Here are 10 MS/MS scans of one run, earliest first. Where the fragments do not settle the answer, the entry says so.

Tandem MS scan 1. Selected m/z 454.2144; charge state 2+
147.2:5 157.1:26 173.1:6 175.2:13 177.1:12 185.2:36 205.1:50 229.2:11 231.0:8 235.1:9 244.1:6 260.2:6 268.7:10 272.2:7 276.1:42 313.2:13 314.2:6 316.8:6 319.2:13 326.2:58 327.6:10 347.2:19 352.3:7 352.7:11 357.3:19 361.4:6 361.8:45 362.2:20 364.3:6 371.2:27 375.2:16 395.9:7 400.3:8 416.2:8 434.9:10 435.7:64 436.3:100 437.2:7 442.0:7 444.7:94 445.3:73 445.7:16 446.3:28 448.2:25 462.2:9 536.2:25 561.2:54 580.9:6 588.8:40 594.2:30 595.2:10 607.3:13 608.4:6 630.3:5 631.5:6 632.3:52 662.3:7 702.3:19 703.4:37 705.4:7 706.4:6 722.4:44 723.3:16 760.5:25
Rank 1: FGAADAAER
Estimated confidence: firm
Competing matches: -
Modified residues: none; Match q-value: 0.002
Interpreted peaks: y1-H2O at 157.1; y1 at 175.2; a2 at 177.1; b2 at 205.1; b3 at 276.1; y6^2+ at 316.8; b4 at 347.2; y7^2+ at 352.3; y3 at 375.2; prec-H2O^2+ at 445.3; b5 at 462.2; y5 at 561.2; y6 at 632.3; y7 at 703.4; a8 at 705.4; y8 at 760.5

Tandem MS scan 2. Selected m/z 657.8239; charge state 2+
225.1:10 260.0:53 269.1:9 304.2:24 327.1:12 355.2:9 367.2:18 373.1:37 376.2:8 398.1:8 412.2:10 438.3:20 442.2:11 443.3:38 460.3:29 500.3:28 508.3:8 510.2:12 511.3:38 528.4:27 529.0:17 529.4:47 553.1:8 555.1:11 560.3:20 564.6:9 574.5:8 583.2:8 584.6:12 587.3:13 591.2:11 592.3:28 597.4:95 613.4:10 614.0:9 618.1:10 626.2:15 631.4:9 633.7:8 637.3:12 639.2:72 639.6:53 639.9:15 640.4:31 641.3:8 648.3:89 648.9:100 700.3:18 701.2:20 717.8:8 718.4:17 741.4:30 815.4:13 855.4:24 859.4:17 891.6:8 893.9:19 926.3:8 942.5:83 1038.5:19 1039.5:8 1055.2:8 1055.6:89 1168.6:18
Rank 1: MQLSNSGPPQQK
Estimated confidence: firm
Competing matches: -
Modified residues: none; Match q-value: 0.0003
Interpreted peaks: b2 at 260.0; b3-H2O at 355.2; b3 at 373.1; b4-H2O at 442.2; b4-NH3 at 443.3; b4 at 460.3; y4 at 500.3; y10^2+ at 528.4; y11^2+ at 592.3; y5 at 597.4; y6-NH3 at 637.3; prec-H2O^2+ at 648.9; b7-H2O at 700.3; b7 at 718.4; y7 at 741.4; b8 at 815.4; y8 at 855.4; y9 at 942.5; y10-NH3 at 1038.5; y10-NH3 13C at 1039.5; y10 at 1055.6; b11 at 1168.6

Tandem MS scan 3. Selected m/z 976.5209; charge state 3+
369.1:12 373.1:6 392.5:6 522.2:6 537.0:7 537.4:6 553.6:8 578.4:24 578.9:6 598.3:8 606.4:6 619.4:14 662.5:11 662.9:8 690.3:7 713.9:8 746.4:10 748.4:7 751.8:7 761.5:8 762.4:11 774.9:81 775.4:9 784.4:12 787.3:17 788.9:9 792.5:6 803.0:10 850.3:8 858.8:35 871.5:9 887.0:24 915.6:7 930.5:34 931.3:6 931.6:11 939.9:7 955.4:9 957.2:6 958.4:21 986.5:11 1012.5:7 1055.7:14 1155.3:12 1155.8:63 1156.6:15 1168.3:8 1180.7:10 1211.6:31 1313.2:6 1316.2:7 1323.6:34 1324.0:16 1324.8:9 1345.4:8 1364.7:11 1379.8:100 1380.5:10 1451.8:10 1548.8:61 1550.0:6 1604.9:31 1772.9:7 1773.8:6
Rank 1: AKPQPAPQPAPQPAPQPAPQPAPQPAPPR
Estimated confidence: firm
Competing matches: -
Modified residues: none; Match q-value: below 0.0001
Interpreted peaks: y3 at 369.1; b5 at 522.2; y5 at 537.4; y11^2+ at 578.4; b12^2+ at 606.4; y13^2+ or a7 at 662.5; y7 at 762.4; y15^2+ at 774.9; b16^2+ at 803.0; y17^2+ at 858.8; b18^2+ at 887.0; b9 at 915.6; y9 at 930.5; a10 at 958.4; b10 at 986.5; y21^2+ at 1055.7; y11 at 1155.8; y23^2+ at 1168.3; b12 at 1211.6; y26^2+ at 1316.2; y13 at 1323.6; y27^2+ at 1364.7; b14 at 1379.8; y14 at 1451.8; y15 at 1548.8; b16 at 1604.9; b18 at 1772.9; b18 13C at 1773.8

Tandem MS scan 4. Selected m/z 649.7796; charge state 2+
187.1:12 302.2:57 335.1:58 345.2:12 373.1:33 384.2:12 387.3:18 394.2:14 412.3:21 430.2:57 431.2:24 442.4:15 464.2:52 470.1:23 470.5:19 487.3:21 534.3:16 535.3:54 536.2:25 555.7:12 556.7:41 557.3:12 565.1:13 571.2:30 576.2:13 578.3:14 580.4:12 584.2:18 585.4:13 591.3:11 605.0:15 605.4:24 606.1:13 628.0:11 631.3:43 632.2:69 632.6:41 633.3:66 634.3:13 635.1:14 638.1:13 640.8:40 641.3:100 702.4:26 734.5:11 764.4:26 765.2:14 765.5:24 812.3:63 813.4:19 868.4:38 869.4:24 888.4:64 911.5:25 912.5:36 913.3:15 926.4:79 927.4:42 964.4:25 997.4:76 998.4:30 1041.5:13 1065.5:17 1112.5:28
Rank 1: MGIANYNAEC(cam)R
Estimated confidence: firm
Competing matches: -
Modified residues: carbamidomethylation on C10; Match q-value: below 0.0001
Interpreted peaks: b3 at 302.2; y2 at 335.1; a4 at 345.2; b4 at 373.1; y3 at 464.2; b5-NH3 at 470.1; b5 at 487.3; y4 at 535.3; y4 13C at 536.2; y9^2+ at 555.7; prec-H2O^2+ at 640.8; b7 at 764.4; b7 13C at 765.2; y6 at 812.3; y6 13C at 813.4; y7 at 926.4; y7 13C at 927.4; b9 at 964.4; y8 at 997.4; y8 13C at 998.4

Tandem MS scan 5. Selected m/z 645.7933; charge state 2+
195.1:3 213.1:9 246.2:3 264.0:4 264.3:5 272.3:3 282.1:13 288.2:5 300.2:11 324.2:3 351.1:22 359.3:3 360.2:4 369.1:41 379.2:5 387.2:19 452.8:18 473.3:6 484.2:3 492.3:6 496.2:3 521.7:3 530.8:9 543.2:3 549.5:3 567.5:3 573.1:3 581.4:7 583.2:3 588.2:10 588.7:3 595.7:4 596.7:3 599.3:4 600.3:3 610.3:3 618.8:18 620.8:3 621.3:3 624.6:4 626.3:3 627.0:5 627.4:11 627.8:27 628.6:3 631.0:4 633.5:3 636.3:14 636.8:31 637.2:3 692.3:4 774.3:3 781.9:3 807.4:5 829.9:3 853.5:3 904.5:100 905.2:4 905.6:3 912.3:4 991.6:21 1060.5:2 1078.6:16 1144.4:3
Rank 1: DPSSPDAELTMK
Estimated confidence: firm
Competing matches: -
Modified residues: none; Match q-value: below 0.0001
Interpreted peaks: b2-H2O at 195.1; b2 at 213.1; a3 at 272.3; b3-H2O at 282.1; b3 at 300.2; a4 at 359.3; b4-H2O at 369.1; y3 at 379.2; b4 at 387.2; y8^2+ at 452.8; b5 at 484.2; y4 at 492.3; y10-H2O^2+ at 530.8; y11^2+ at 588.2; b6 at 599.3; y5 at 621.3; prec-H2O^2+ at 636.8; y6 at 692.3; y7 at 807.4; y8 at 904.5; y9 at 991.6; y10-H2O at 1060.5; y10 at 1078.6

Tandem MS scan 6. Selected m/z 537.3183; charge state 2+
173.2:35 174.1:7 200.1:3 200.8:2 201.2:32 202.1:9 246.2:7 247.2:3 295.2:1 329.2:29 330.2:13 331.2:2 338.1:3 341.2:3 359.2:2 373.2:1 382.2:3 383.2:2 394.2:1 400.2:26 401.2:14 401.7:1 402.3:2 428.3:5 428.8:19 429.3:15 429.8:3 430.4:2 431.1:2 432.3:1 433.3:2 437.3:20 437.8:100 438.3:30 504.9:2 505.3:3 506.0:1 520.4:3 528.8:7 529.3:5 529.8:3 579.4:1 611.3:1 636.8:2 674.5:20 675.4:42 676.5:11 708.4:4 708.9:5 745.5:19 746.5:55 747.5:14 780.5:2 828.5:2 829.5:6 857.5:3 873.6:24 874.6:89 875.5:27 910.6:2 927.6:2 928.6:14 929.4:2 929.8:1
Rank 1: SIQAPFALVK
Estimated confidence: firm
Competing matches: -
Modified residues: none; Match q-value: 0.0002
Interpreted peaks: a2 at 173.2; b2 at 201.2; y2 at 246.2; b3 at 329.2; y3-H2O at 341.2; y3 at 359.2; b4-H2O at 382.2; b4 at 400.2; y4 at 430.4; y8^2+ at 437.3; y6 at 674.5; y7 at 745.5; b8 at 828.5; y8 at 873.6; b9-NH3 at 910.6; b9 at 927.6

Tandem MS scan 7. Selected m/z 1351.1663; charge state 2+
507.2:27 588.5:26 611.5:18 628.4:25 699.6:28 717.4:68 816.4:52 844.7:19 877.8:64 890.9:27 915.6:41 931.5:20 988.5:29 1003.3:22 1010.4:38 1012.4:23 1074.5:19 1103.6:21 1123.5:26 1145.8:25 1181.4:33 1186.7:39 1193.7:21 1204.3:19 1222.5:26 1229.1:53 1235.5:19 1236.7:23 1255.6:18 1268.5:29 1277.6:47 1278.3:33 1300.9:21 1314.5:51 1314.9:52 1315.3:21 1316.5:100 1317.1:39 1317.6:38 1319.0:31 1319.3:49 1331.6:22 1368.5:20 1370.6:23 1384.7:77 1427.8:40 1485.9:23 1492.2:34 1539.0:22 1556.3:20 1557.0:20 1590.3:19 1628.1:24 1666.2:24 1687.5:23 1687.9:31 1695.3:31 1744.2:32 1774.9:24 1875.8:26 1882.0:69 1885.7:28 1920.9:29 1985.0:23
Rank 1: M(ox)PPTGQPTTFAEIQGDVVVEPVSGTK
Estimated confidence: firm
Competing matches: -
Modified residues: oxidation on M1; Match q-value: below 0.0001
Interpreted peaks: y6 at 588.5; b6 at 628.4; y7 at 717.4; y8 at 816.4; y9 at 915.6; b10 at 1074.5; y12 at 1186.7; y24^2+ at 1229.1; y25^2+ at 1277.6; y13 at 1314.9; b13-NH3 at 1370.6; y14 at 1427.8; y15 at 1557.0; b16 at 1687.9; y17 at 1774.9; y18 at 1875.8; b19 at 1985.0

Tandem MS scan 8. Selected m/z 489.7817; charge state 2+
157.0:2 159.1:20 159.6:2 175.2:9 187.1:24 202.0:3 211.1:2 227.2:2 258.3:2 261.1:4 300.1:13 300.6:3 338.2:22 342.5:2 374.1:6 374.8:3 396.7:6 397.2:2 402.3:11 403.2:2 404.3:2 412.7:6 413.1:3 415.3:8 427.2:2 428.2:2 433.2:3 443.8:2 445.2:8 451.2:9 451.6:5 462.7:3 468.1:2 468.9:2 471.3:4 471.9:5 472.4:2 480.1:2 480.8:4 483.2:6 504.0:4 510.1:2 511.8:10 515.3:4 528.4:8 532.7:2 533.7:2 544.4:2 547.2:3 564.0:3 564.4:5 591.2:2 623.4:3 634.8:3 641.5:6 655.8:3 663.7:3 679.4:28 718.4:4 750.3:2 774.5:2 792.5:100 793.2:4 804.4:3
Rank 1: SVLDLLYR
Estimated confidence: firm
Competing matches: -
Modified residues: none; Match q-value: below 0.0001
Interpreted peaks: a2 at 159.1; y1 at 175.2; b2 at 187.1; b3 at 300.1; y2 at 338.2; b4-H2O at 397.2; b4 at 415.3; y3 at 451.2; b5 at 528.4; y4 at 564.4; b6-H2O at 623.4; b6 at 641.5; y5 at 679.4; y6-H2O at 774.5; y6 at 792.5; b7 at 804.4

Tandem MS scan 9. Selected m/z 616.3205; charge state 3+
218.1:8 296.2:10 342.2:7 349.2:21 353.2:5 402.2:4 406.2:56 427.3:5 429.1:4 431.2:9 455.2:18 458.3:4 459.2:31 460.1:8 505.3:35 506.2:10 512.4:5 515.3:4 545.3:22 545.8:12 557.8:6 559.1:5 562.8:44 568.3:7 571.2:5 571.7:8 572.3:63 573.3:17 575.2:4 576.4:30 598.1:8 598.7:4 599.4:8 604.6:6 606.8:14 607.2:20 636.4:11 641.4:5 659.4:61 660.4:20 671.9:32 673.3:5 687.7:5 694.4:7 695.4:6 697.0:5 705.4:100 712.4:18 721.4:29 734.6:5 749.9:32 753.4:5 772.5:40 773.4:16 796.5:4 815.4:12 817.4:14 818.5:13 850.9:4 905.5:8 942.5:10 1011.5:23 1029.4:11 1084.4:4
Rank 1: VNQIGSITESIEAVGMAK
Estimated confidence: firm
Competing matches: -
Modified residues: none; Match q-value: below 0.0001
Interpreted peaks: y2 at 218.1; b3 at 342.2; y3 at 349.2; y7^2+ at 353.2; y4 at 406.2; a4 at 427.3; b4 at 455.2; y5 at 505.3; y5 13C at 506.2; b5 at 512.4; b10^2+ at 515.3; b11-H2O^2+ at 562.8; y11^2+ at 568.3; b11^2+ at 572.3; y6 at 576.4; b6 at 599.4; b12^2+ at 636.4; y13-H2O^2+ at 659.4; b13^2+ at 671.9; b7-H2O at 694.4; y14^2+ at 697.0; y7 at 705.4; b7 at 712.4; b14^2+ at 721.4; b15^2+ at 749.9; y15^2+ at 753.4; b8-NH3 at 796.5; b16^2+ at 815.4; y16^2+ at 817.4; b17^2+ at 850.9; y9 at 905.5; b9 at 942.5; b10-H2O at 1011.5; b10 at 1029.4

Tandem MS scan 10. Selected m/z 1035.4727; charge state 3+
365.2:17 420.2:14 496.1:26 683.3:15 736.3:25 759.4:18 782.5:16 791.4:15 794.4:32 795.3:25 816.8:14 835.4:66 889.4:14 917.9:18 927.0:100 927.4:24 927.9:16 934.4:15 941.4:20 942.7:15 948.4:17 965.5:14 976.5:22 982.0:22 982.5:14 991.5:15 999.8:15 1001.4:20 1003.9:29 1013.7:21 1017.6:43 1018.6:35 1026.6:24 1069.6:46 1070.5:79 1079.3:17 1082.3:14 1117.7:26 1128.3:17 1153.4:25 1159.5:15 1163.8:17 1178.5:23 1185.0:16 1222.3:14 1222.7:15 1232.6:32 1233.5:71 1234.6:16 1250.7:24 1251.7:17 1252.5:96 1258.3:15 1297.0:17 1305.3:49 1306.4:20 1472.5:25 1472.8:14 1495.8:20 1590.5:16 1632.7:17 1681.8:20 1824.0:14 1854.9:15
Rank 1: GC(cam)M(ox)MPPTGYAAVGYDPAVSNTIVNGATFAR
Estimated confidence: tentative
Competing matches: GC(cam)MM(ox)PPTGYAAVGYDPAVSNTIVNGATFAR [speculative]
Interpreted peaks, assuming the first: b3 at 365.2; b4 at 496.1; y7 at 736.3; y15^2+ at 759.4; b7 at 791.4; b15^2+ at 794.4; y16^2+ at 816.8; y8 at 835.4; y17-H2O^2+ at 889.4; y18-H2O^2+ at 917.9; y18^2+ at 927.0; y9 at 948.4; y19^2+ at 976.5; b21^2+ at 1079.3; b10 at 1082.3; b11 at 1153.4; b23^2+ at 1185.0; y12-H2O at 1232.6; y12 at 1250.7; y12 13C at 1251.7; b12 at 1252.5; y26^2+ at 1305.3; b14 at 1472.5; y16 at 1632.7; b18 at 1854.9

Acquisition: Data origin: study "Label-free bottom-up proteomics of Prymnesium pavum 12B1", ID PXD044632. The analysed material came from Prymnesium parvum. Recorded for this sample: strain: 12B1; material: lyophilized cell pellet; extract: tryptic peptides (urea/SDS lysate). Protease: trypsin. How were the spectra acquired? On Orbitrap Fusion, using CID. Fragment m/z values are accurate only to about 0.5.